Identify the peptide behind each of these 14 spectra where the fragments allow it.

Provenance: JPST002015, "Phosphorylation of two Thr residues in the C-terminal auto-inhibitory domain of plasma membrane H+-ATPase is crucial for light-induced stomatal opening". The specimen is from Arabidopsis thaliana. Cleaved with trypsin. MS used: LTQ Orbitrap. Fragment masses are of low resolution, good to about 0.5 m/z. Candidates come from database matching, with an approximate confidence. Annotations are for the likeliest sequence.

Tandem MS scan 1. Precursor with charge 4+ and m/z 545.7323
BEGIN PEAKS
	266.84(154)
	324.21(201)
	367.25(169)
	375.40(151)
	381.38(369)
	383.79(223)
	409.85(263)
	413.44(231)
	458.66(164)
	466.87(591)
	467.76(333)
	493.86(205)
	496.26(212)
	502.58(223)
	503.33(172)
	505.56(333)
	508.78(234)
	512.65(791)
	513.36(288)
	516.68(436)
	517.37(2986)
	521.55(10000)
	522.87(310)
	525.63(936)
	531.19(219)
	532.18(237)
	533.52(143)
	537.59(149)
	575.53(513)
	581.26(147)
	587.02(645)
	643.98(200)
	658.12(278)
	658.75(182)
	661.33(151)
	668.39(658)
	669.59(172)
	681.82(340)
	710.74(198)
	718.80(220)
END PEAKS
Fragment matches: y14-98^3 517.37 | precursor-98^4 521.55 | y10-98^2 575.53 | b12-98^2 643.98 | y5 668.39 | y5 13C 669.59
Match: HEHENNGDAS(ph)VNKPVHC(cam)R (95%)

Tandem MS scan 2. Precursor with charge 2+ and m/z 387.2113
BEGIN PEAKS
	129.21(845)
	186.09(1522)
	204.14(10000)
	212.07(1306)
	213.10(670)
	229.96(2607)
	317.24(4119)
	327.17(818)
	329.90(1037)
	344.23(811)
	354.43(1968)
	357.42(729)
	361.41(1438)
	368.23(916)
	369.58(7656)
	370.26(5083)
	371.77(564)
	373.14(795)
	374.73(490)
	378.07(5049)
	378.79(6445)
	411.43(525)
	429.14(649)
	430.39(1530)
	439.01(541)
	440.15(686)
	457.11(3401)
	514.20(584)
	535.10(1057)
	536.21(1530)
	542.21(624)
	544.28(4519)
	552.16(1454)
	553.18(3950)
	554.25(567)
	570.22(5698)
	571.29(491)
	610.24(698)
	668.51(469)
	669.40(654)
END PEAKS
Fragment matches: y1-18 129.21 | y2-18 186.09 | y2 204.14 | b2-18 212.07 | b2 229.96 | y3 317.24 | b3-17 327.17 | y6^2 329.90 | b3 344.23 | precursor-18^2 378.07 | a4 429.14 | y4 430.39 | b4-17 440.15 | b4 457.11 | a5 542.21 | y5 544.28 | b5-18 552.16 | b5 570.22 | b5 13C 571.29 | b6-17 610.24
Match: DNNLLGK (90%)

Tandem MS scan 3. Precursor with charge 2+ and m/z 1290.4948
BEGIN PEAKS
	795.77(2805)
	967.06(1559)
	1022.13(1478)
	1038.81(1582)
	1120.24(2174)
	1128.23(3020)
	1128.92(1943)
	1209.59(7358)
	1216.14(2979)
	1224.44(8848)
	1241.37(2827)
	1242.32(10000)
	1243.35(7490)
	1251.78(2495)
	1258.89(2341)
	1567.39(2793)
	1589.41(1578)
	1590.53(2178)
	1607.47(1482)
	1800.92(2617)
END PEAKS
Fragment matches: none
Match: unknown

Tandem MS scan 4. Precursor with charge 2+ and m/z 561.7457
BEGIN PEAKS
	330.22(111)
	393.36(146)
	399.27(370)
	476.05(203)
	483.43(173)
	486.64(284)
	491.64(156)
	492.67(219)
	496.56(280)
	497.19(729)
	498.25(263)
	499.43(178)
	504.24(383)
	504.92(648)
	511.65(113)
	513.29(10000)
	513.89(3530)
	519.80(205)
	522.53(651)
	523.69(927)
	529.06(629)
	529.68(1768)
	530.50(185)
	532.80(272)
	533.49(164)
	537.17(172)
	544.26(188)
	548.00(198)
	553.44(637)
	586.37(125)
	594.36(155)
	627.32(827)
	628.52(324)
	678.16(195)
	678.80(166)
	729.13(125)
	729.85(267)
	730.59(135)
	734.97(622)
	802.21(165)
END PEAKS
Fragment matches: none
Match: unassigned

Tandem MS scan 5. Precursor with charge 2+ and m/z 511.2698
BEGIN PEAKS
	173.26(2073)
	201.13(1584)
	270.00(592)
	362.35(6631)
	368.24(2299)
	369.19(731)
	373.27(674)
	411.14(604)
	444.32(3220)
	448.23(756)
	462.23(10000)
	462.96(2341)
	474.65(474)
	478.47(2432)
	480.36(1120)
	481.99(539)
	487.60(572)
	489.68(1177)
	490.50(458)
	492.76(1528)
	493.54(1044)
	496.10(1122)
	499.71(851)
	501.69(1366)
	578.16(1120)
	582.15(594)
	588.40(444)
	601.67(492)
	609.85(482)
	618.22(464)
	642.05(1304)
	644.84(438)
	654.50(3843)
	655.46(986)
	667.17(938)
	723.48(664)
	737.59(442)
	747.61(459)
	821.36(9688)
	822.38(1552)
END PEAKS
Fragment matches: a2 173.26 | b2 201.13 | b3-98 270.00 | y7-98^2 362.35 | b3 368.24 | b3 13C 369.19 | y7^2 411.14 | y4 444.32 | precursor-98^2 462.23 | b5-98 480.36 | b5 578.16 | y6 654.50 | y6 13C 655.46 | y7-98 723.48 | y7 821.36 | y7 13C 822.38
Match: SIS(ph)PLPLSK (65%)

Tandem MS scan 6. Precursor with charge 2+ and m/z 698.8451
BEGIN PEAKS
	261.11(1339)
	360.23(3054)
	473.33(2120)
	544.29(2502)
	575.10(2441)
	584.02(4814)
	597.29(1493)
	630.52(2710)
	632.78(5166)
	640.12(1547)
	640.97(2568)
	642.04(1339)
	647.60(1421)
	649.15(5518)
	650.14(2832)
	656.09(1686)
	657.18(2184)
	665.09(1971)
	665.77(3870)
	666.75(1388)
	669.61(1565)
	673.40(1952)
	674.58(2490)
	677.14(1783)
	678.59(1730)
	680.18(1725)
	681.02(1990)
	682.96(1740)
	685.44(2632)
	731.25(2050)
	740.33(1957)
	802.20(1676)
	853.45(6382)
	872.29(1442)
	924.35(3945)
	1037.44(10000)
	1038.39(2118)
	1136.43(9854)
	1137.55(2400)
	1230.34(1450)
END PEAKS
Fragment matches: none
Match: unknown

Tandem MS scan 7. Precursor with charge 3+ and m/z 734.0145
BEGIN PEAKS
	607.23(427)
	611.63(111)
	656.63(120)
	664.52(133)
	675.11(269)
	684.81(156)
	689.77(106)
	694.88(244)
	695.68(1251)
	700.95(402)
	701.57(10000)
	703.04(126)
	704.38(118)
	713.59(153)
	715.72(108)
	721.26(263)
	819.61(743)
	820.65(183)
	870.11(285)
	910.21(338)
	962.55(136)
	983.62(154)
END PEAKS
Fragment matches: none
Match: unknown

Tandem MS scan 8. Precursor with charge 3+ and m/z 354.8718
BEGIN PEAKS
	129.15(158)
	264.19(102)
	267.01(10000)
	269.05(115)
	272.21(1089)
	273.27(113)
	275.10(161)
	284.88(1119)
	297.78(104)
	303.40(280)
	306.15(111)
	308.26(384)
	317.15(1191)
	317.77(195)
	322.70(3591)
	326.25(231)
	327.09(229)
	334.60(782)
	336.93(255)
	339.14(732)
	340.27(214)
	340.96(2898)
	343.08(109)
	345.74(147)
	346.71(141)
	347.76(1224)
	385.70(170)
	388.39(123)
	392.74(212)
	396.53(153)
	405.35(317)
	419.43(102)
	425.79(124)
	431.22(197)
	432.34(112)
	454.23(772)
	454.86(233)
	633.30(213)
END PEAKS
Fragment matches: none
Match: unknown

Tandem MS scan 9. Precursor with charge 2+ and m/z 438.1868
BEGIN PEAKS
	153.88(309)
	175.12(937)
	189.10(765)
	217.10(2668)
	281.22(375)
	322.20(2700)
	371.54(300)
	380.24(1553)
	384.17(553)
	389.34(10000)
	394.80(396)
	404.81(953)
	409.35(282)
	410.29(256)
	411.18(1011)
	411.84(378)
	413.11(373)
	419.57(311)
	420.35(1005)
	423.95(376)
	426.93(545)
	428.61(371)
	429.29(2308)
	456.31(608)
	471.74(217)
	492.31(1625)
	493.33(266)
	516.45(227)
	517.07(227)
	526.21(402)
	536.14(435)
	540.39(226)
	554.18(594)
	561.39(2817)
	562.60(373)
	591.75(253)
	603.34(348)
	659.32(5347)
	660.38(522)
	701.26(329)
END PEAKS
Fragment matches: y1 175.12 | a2 189.10 | b2 217.10 | y2 322.20 | b3 384.17 | precursor-98^2 389.34 | y6^2 394.80 | a4 413.11 | precursor-18^2 429.29 | b5-98 456.31 | y4 492.31 | y4 13C 493.33 | a5 526.21 | b5-18 536.14 | b5 554.18 | y5-98 561.39 | b6-98 603.34 | y5 659.32 | y5 13C 660.38 | b6 701.26
Match: SES(ph)GIFR (85%)

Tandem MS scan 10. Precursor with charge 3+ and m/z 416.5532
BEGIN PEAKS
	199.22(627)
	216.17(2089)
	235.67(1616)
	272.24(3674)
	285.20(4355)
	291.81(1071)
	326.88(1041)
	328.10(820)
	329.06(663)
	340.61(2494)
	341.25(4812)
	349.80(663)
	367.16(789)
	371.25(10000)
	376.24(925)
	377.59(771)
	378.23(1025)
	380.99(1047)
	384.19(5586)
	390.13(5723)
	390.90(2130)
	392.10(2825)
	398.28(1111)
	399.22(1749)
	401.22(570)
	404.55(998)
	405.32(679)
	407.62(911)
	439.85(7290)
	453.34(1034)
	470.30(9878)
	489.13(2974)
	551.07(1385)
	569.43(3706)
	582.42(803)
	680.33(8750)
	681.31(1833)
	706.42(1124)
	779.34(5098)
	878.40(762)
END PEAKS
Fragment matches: none
Match: none found

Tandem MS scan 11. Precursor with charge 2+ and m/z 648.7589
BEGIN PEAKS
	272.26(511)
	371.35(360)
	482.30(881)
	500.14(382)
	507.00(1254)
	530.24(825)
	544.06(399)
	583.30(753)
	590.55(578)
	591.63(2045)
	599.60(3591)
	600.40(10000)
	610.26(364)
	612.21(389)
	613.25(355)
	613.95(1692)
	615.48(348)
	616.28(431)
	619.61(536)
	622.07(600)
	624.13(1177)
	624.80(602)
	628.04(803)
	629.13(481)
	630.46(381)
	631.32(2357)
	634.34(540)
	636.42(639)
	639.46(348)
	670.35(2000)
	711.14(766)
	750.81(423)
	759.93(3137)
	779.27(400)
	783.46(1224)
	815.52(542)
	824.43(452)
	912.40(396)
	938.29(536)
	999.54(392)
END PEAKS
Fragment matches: none
Match: unknown

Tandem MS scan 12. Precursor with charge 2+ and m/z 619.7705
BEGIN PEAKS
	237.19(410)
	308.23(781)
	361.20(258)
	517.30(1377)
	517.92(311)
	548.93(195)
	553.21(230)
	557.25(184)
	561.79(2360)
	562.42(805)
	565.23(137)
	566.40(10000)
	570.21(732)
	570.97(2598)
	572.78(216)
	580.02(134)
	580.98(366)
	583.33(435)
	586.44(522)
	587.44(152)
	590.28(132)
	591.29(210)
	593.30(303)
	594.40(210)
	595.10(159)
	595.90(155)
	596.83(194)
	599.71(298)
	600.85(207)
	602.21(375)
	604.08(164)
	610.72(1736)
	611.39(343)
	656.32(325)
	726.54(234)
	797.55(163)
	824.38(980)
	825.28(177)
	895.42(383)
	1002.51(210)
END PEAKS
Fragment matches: none
Match: no confident match

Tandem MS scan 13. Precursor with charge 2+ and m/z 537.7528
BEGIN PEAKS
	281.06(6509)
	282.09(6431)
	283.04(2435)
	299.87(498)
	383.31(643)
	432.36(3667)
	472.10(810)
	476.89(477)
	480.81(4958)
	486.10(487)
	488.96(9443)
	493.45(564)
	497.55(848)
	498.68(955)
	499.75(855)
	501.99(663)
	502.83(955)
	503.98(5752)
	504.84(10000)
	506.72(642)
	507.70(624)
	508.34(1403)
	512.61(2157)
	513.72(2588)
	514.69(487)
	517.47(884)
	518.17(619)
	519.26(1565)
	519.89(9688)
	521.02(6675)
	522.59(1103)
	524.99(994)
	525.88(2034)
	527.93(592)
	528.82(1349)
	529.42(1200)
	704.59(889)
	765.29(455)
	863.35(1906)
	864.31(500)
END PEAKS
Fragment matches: none
Match: unidentified

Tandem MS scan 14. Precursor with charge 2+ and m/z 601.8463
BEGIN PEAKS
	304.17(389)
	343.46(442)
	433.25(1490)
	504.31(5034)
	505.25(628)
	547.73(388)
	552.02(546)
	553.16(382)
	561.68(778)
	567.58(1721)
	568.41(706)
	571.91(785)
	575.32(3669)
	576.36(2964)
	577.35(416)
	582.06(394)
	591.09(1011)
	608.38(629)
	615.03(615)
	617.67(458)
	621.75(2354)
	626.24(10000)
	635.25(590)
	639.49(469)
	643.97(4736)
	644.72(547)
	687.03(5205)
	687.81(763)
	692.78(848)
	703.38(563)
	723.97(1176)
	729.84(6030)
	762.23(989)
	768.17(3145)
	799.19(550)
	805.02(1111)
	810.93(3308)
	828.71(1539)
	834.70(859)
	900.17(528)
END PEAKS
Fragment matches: none
Match: not identified